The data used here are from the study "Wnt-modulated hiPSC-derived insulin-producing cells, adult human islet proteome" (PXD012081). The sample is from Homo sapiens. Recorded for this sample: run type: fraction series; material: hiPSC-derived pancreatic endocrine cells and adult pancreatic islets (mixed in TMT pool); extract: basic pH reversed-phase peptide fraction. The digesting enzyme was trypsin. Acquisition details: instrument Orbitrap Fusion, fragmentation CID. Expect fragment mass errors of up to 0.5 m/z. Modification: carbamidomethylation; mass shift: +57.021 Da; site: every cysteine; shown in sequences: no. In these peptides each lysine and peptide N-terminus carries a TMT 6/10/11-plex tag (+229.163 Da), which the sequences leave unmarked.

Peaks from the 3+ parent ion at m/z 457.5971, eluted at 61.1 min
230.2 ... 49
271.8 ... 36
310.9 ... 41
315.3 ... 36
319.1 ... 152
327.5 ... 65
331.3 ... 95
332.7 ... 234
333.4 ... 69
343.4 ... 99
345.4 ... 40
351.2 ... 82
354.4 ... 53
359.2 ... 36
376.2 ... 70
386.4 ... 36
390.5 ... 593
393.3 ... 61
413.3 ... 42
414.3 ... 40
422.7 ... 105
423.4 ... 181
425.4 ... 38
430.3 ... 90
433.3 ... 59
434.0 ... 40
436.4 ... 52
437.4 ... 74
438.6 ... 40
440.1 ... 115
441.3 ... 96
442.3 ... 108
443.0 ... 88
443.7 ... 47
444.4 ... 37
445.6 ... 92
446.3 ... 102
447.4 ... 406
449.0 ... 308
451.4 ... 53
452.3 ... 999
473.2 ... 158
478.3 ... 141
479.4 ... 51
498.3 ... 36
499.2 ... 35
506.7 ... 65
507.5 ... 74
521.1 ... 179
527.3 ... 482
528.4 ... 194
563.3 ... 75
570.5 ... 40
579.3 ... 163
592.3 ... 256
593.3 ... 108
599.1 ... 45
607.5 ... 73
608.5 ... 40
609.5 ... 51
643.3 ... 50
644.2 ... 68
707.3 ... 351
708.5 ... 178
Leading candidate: ILAHN[Deamidated]NFVGR, high, 85% or ILAHNN[Deamidated]FVGR, very low, 10%
PTMs: deamidation on N5
Theoretical neutral mass: 1369.7669 Da
Precursor error: +1.9 ppm
Explained intensity: 40%
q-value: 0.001
Order taken from the database: I1-A3, V8-R10
Interpreted peaks (best match): y3 at 331.3, b4^2+ at 332.7, b5^2+ at 390.5, y7^2+ at 422.7, b6^2+ at 447.4, y4 at 478.3, y4 isotope at 479.4, b3 at 527.3, b3 isotope at 528.4, y5 at 592.3, y5 isotope at 593.3, y6 at 707.3, y6 isotope at 708.5